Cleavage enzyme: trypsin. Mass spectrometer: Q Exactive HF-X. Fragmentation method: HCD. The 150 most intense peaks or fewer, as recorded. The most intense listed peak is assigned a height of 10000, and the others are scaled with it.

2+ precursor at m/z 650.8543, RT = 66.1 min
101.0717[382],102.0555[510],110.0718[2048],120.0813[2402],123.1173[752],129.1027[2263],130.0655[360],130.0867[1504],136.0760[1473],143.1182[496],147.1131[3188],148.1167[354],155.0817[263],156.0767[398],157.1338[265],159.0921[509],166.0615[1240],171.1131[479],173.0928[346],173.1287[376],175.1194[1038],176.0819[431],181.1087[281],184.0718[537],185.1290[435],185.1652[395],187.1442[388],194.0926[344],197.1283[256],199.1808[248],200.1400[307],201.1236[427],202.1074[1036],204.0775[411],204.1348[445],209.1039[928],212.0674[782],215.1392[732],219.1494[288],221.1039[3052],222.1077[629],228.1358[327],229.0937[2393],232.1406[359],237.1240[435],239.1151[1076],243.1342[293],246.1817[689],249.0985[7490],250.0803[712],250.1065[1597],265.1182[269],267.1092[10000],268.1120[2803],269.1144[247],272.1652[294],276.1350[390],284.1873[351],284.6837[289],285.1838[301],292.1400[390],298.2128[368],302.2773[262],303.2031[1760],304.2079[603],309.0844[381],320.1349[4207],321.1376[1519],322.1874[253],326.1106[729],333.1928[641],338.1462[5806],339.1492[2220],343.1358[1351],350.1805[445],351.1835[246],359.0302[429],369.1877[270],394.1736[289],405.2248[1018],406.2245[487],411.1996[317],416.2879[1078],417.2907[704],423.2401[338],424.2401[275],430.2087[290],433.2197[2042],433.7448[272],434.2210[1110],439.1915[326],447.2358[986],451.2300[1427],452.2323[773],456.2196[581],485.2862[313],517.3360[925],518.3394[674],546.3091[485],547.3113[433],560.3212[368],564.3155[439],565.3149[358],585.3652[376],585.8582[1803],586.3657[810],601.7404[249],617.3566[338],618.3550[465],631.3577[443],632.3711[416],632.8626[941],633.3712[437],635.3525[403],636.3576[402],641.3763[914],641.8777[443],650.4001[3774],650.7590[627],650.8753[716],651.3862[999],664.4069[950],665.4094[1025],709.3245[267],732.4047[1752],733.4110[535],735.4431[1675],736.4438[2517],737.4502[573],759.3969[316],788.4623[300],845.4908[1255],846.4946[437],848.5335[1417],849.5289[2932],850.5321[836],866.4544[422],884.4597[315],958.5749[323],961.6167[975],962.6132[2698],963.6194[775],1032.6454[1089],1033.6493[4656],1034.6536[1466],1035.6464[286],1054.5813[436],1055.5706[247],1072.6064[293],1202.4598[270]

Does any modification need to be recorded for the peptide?
The answer is no.

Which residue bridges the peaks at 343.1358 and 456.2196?
Measured gap 113.0838 versus residue mass 113.0841: a match to leucine or isoleucine (L/I).

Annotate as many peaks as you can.
147.1131	y1
333.1928	y2
447.2358	y3
560.3212	y4
631.3577	y5
732.4047	y6
845.4908	y7
958.5749	y8
229.0937	b2
343.1358	b3
456.2196	b4
129.1027	y1-H2O
130.0867	y1-NH3
430.2087	y3-NH3
212.0674	b2-NH3
326.1106	b3-NH3
439.1915	b4-NH3
159.0921	imm W
148.1167	y1 13C
733.4110	y6 13C
846.4946	y7 13C

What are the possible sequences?
NNNLITAINWK
Posterior probability: 0.99
Not ruled out: n/a
Probably mixed in: EHALLAFTLGVK, 2+, precursor 649.88. Ions: y2 246.1817, b2 267.1092, y3 303.2031, b3 338.1462, y4 416.2879, b4 451.2300, y5 517.3360, b5 564.3155, b6 635.3525, y6 664.4069, y7 735.4431, y9 961.6167, y10 1032.6454